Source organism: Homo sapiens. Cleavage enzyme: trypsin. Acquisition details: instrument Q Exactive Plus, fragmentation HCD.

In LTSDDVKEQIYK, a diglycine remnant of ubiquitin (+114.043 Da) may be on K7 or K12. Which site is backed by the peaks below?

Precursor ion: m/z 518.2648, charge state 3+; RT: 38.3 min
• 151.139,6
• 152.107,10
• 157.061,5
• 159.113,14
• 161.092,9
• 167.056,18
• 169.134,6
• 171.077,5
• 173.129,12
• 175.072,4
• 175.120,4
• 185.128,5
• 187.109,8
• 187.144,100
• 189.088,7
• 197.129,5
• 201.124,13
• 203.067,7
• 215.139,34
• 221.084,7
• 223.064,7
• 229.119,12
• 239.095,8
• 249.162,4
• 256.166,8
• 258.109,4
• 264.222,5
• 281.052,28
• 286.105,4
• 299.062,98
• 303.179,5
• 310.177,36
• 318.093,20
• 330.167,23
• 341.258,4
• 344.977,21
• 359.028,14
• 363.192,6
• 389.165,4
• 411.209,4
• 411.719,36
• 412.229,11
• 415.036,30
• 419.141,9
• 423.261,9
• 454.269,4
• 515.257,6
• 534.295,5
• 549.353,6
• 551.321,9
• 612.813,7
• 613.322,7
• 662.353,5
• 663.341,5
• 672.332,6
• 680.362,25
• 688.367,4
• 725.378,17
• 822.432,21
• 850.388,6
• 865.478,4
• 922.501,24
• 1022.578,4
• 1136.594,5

So it is K7: LTSDDVK[GG]EQIYK. It is K7, and not K12, that fits y2 at 310.177, y3 at 423.261 and y5 at 680.362.

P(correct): 99%
Interpreted peaks: 310.177 is y2; 423.261 is y3; 551.321 is y4; 680.362 is y5; 922.501 is y6; 1136.594 is y8; 215.139 is b2; 534.295 is y4-NH3; 662.353 is y5-H2O; 663.341 is y5-NH3; 197.129 is b2-H2O; 187.144 is a2; 318.093 is internal SDD; 419.141 is internal TSDD